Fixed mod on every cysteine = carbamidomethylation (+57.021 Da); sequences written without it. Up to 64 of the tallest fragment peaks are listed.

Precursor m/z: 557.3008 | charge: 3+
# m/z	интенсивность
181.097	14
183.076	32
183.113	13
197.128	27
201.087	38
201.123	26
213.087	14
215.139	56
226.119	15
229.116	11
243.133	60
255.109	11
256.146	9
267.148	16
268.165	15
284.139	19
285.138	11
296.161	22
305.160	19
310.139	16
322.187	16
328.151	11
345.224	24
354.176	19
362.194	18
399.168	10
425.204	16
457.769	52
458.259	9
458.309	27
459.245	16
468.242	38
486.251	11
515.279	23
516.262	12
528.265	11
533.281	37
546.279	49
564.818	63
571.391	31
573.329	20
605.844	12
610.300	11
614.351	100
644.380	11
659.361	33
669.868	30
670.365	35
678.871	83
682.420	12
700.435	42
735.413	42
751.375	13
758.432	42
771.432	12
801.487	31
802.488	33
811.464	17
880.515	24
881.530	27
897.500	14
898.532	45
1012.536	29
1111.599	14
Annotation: 614.35 [y10 2+], 678.87 [y11 2+], 564.82 [y9 2+], 243.13 [int(LE)], 215.14 [int(LE-CO)], 457.77 [y7 2+], 546.28 [y4], 758.43 [y6], 735.41 [y12 2+], 201.09 [b2], 670.37 [y11-NH3 2+], 659.36 [y5], 183.08 [b2-H2O], 669.87 [y11-H2O 2+], 1012.54 [y8-NH3], 201.12 [int(IS)], 515.28 [y8 2+], 296.16 [b3-H2O], 305.16 [y2-NH3], 425.20 [b4-H2O], 322.19 [y2], 459.25 [y3], 897.50 [y7-NH3], 1111.60 [y9-NH3], 183.11 [int(IS-H2O)], 605.84 [y10-NH3 2+], 528.27 [y4-H2O], 229.12 [int(EV)]
Suggested sequence: EALEVVDRVISHFR
Match confidence: strong
Mods: none | Molecular formula: C74H120N22O22 | Precursor mass error: -8.5 ppm | Bond coverage: 11 of 13 | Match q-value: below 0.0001 | From protein: EF-hand domain-containing protein (LMXM_36_6730, E9AUA8) | Position in protein: 59-72

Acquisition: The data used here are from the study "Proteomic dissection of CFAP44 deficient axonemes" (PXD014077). Organism(s): Leishmania mexicana MHOM/GT/2001/U1103. The study asks how loss of the axonemal protein CFAP44 changes the protein composition of the Leishmania mexicana flagellar axoneme. Flagellar skeletons were purified from CFAP44 knockout promastigotes and the parental Cas9 T7 line and compared by label-free quantitative proteomics. Sample details: strain: MHOM/GT/2001/U1103 Cas9 T7; material: flagellar skeletons (axonemes) of promastigotes; genotype: parental (Cas9 T7); extract: detergent- and salt-insoluble flagellar skeleton fraction. Digestion protease: trypsin. The instrument in this experiment was Q Exactive; ions were fragmented by HCD.